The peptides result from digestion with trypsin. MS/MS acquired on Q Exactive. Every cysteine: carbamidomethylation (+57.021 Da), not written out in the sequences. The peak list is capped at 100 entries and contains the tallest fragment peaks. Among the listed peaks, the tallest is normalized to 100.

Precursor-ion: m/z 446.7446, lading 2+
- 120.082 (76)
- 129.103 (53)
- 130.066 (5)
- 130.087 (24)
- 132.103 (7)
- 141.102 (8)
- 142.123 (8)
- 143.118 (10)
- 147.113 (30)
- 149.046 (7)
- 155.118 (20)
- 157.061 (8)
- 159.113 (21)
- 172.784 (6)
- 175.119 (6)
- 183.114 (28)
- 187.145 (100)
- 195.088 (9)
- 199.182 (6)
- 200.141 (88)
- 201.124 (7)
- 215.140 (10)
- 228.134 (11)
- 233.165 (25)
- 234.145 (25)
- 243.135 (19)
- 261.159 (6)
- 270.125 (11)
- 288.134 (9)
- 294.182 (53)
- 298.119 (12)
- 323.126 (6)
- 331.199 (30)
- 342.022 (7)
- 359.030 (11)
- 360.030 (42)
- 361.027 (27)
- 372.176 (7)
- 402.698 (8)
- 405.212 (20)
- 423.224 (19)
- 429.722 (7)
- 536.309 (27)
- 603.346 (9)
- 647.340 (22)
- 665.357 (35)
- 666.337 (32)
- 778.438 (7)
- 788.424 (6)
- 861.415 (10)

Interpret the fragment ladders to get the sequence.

The neutral mass of the precursor (m/z 446.7446, 2+) is 891.475 Da.

The y ladder begins at 19.018 (water plus a proton) and is read from the C-terminus:
y1 147.113: +128.095 = K
y2 294.182: +147.069 = F
y3 423.224: +129.042 = E
y4 536.309: +113.085 = L/I
y5 665.357: +129.048 = E
y6 778.438: +113.081 = L/I
Step from the final y ion to the whole peptide (MH+): 114.04 = N

The peptide comes out as NLELEFK, calculated mass 891.470 Da. Note that the steps do not separate L from I.

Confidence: 99%
Peaks accounted for: 120.082 -> immonium F, 129.103 -> y1-H2O, 130.087 -> y1-NH3, 147.113 -> y1, 200.141 -> a2, 228.134 -> b2, 294.182 -> y2, 372.176 -> int(ELE), 405.212 -> y3-H2O, 423.224 -> y3, 536.309 -> y4, 647.340 -> y5-H2O, 665.357 -> y5, 778.438 -> y6